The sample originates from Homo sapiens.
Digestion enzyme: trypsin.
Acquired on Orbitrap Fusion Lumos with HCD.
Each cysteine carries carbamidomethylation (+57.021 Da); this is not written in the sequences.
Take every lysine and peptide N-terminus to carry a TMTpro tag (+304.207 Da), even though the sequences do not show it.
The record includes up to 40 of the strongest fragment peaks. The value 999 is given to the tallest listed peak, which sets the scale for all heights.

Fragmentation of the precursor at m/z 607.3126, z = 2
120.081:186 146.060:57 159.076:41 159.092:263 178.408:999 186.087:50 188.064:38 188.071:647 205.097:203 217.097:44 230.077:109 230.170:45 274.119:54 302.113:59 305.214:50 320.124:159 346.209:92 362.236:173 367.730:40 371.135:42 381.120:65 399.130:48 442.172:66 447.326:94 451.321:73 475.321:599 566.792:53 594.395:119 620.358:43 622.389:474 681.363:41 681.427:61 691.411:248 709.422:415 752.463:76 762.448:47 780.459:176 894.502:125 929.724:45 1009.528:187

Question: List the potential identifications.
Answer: GLFSANDW [99%]

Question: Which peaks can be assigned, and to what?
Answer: y1 205.097 | y2 320.124 | b1 362.236 | b2 475.321 | b3 622.389 | b4 709.422 | b5 780.459 | b6 894.502 | b7 1009.528 | y2-18 302.113 | b4-18 691.411 | b5-18 762.448 | a2 447.326 | a3 594.395 | a4 681.427 | a5 752.463 | int(SA) 159.076 | int(AN) 186.087 | int(ND) 230.077 | imm F 120.081 | imm W 159.092 | intact tag 305.214

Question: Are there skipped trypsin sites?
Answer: No site was missed.

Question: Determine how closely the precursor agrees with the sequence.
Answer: Calculated m/z 607.3123 implies an error of +0.6 ppm.